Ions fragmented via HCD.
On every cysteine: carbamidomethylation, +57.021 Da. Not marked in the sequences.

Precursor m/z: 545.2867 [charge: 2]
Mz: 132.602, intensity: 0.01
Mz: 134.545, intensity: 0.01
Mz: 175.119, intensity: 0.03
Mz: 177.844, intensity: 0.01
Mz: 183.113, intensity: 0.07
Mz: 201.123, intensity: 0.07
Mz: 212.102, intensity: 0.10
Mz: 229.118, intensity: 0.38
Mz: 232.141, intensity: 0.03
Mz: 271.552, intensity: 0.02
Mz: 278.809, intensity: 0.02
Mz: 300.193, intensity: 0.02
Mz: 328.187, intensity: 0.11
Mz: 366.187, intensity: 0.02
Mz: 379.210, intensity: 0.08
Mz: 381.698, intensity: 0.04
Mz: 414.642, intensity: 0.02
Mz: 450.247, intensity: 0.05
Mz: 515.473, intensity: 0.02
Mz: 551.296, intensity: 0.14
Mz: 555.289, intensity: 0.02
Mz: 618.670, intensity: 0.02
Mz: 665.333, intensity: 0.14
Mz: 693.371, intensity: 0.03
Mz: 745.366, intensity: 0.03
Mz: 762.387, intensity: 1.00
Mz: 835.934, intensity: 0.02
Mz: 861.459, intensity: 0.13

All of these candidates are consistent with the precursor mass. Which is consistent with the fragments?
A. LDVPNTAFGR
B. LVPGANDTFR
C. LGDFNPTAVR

Answer: A
The b and y ion matches total 11 for A, 1 for B and 2 for C.

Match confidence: 99%
Assigned peaks:
  175.119 y1
  201.123 a2
  212.102 int(PN)
  229.118 b2
  232.141 y2
  300.193 a3
  328.187 b3
  379.210 y3
  381.698 y7++
  450.247 y4
  551.296 y5
  665.333 y6
  745.366 y7-NH3
  762.387 y7
  861.459 y8